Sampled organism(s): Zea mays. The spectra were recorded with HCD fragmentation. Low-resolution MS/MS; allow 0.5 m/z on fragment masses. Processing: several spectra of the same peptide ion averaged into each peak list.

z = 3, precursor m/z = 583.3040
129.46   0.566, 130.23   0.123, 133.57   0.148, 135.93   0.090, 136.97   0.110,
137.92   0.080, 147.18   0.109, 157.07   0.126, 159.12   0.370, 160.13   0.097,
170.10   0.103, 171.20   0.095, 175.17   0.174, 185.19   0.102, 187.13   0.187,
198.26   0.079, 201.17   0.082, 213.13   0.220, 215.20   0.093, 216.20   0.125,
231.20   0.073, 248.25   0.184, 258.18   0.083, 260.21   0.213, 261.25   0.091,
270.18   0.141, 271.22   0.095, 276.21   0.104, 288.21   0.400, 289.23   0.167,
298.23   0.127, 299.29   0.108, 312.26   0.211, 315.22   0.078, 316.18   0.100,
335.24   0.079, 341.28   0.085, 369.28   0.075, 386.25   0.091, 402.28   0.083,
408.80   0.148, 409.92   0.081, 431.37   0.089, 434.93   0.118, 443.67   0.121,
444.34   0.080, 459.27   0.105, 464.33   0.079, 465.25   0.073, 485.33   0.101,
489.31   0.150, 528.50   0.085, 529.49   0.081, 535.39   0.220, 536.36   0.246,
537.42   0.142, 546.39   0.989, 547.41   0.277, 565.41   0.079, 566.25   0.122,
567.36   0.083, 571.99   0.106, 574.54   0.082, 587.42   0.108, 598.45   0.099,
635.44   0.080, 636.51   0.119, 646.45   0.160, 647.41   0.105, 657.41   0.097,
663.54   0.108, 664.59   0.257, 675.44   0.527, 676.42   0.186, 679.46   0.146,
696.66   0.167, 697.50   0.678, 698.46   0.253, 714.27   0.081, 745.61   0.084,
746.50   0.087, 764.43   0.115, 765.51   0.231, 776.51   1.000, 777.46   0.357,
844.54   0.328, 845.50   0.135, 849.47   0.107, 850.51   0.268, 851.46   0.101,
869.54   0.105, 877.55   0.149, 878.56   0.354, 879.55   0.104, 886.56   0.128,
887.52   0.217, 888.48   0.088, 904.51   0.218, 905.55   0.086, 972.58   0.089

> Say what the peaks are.
175.17  y1
258.18  b3
288.21  y2
369.28  b4-NH3
386.25  b4
402.28  y3
489.31  y4
546.39  y5
547.41  y5+i
598.45  b6
657.41  y6-H2O
675.44  y6
676.42  y6+i
679.46  b7-H2O
697.50  b7
698.46  b7+i
776.51  y7
777.46  y7+i
844.54  b8
845.50  b8+i
904.51  y8
905.55  y8+i
972.58  b9

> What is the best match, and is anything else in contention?
* LGSKPDVFQTEGSNIR (prob. 0.99)

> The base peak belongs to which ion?
Identity of m/z 776.51: y7 - the last 7 residues (TEGSNIR), charge 1+.